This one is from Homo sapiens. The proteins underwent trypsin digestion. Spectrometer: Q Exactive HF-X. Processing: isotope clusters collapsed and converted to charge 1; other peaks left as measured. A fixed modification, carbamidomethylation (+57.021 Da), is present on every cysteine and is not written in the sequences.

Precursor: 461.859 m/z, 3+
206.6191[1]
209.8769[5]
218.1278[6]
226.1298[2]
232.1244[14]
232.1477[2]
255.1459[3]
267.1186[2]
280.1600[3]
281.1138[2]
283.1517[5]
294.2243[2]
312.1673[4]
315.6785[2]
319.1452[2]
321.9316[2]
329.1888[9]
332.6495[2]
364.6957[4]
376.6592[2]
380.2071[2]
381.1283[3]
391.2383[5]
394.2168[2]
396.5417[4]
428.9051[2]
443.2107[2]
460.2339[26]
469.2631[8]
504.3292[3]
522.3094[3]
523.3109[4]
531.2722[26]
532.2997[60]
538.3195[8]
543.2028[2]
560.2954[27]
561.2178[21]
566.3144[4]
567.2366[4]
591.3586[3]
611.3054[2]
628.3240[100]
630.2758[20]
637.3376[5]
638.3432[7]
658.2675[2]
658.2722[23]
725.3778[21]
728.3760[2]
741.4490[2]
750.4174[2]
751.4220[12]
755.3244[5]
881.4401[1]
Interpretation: S(ph)RGPT(ph)PPAMGPR
Confidence: very strong
Formula: C51H88N18O21P2S | Theoretical neutral mass: 1382.5567 Da | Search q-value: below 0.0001 | Protein match: MAP7 domain-containing protein 1 (MAP7D1, Q3KQU3) | Position in protein: 93-104
Labelled peaks: 628.3240 [y6], 531.2722 [y5], 460.2339 [y4], 658.2722 [b6-H3PO4], 725.3778 [y7], 561.2178 [b5-H3PO4], 755.3244 [b7-H3PO4], 283.1517 [b3-H3PO4], 312.1673 [y3-NH3], 255.1459 [y2-NH3], 381.1283 [b3], 443.2107 [y4-NH3], 281.1138 [b5-H3PO4^2], 226.1298 [b2-H3PO4], 380.2071 [b4-H3PO4]